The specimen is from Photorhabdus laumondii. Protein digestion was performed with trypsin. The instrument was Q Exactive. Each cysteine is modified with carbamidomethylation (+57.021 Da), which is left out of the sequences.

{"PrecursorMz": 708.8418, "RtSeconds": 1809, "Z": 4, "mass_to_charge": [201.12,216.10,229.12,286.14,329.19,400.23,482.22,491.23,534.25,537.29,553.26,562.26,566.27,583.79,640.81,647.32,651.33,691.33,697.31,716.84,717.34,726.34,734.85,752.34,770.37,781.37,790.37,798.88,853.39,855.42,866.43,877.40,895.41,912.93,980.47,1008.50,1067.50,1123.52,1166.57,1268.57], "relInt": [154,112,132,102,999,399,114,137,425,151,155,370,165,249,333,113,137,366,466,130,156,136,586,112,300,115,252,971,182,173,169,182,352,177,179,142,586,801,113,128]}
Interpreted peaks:
329.19,y3+ +PGR
400.23,y4+ +A
537.29,y5+ +H
651.33,y6+ +N
866.43,y8+ +SQ
980.47,y9+ +N
1067.50,y10+ +S
534.25,y10++
1166.57,y11+ +V
583.79,y11++
640.81,y12++ +N
691.33,y13++ +T
734.85,y14++ +S
770.37,y15++ +A
798.88,y16++ +G
855.42,y17++ +L
912.93,y18++ +D
566.27,b6+
697.31,b7+ +M
895.41,b9+ +PT
1008.50,b10+ +I
1123.52,b11+ +D
562.26,b11++
647.32,b13++ +LG
482.22,y9-NH3++
790.37,y16-NH3++
877.40,b9-H2O+
553.26,b11-H2O++
201.12,internal ID-CO
216.10,internal TN
229.12,internal ID
286.14,internal DLG
Best candidate: AAQTGHMPTIDLGASTNVSNSQNHAPGR, 99%
Chemical formula: C115H186N40O42S
Monoisotopic mass: 2831.3369 Da
Share of listed intensity explained: 90%
Protein: Outer membrane protein TolC (tolC, A0A6L9JMY8)
Protein positions: 261-288
Order not shown by the fragments: A1-H6, P8-T9, S21-Q22, P26-R28